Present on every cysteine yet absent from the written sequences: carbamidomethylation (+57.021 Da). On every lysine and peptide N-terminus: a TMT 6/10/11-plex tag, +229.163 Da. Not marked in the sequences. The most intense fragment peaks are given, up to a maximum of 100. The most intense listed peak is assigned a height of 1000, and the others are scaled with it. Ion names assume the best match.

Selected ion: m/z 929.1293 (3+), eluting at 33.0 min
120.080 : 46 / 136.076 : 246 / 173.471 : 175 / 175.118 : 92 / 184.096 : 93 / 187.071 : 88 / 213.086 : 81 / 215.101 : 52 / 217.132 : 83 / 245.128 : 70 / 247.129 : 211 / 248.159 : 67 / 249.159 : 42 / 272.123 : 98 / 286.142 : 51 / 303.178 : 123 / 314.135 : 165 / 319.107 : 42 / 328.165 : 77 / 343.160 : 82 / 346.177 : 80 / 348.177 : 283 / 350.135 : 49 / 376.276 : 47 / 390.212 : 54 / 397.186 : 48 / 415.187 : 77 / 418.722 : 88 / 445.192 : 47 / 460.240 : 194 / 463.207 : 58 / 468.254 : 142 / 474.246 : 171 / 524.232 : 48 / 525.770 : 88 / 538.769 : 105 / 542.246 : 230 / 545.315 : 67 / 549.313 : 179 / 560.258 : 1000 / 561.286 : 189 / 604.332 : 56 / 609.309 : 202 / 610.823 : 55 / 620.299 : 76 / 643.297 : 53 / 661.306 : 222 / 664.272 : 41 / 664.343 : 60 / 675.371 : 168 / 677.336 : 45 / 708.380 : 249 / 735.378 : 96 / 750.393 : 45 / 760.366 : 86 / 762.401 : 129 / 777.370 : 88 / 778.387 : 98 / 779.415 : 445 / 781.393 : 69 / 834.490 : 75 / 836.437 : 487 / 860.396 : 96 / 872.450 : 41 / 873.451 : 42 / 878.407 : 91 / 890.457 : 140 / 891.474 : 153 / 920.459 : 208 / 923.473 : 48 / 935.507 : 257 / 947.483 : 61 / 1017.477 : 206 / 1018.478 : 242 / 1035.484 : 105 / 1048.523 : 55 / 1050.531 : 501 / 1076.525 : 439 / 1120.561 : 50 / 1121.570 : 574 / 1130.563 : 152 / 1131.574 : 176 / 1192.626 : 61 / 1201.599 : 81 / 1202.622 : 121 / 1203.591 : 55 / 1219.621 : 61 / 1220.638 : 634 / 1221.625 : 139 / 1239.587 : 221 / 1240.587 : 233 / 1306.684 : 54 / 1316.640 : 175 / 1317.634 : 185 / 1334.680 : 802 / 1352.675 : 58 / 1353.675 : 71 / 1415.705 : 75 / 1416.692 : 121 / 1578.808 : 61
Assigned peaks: {"y1 +R": 175.118, "y3 +GA": 303.178, "y5 +FV": 549.313, "y6 +D": 664.343, "y7 +A": 735.378, "y9 +GQ": 920.459, "y10 +N[+0.9840]": 1035.484, "b3 +TIC": 604.332, "b4 +A": 675.371, "b5 +S": 762.401, "b6 +Q": 890.457, "b7 +G": 947.483, "b8 +E": 1076.525, "b9 +Y": 1239.587, "b10 +I": 1352.675, "y10-H2O": 1017.477, "y11-H2O": 1130.563, "y12-H2O": 1201.599, "y14-H2O": 1415.705, "b6-H2O": 872.450, "a8": 1048.523, "int. VDA": 286.142, "int. CAS": 319.107, "int. GEY": 350.135, "F immonium": 120.080, "Y immonium": 136.076, "b6-H2O isotope": 873.451, "y10-H2O isotope": 1018.478, "y11-H2O isotope": 1131.574, "b9 isotope": 1240.587, "b10 isotope": 1353.675}
Matches:
* TICASQGEYIVDALN[+0.9840]GQADFVGAR	good
Mods: deamidation on N15 | Chemical formula: C117[13C]4H190N31[15N]O41S | Calculated monoisotopic mass: 2784.3591 Da | Error: +2.5 ppm | Intensity explained: 26% | Backbone bonds with an ion: 15 of 23 | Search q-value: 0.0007 | Source protein: Pherophorin domain-containing protein (CHLRE_17g710300v5, A0A2K3CPL3) | Location: 322-345 | Observed mass: 2784.366 Da | Residues the ladder does not order: T1-C3, V11-L14, G16-Q17, F20-V21, G22-A23

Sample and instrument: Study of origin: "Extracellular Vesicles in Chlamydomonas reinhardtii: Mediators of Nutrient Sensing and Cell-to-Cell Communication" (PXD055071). Organism: Chlamydomonas reinhardtii. Sample conditions: material: extracellular vesicles from culture medium. Protein digestion was performed with trypsin. The instrument in this experiment was Orbitrap Fusion; ions were fragmented by HCD.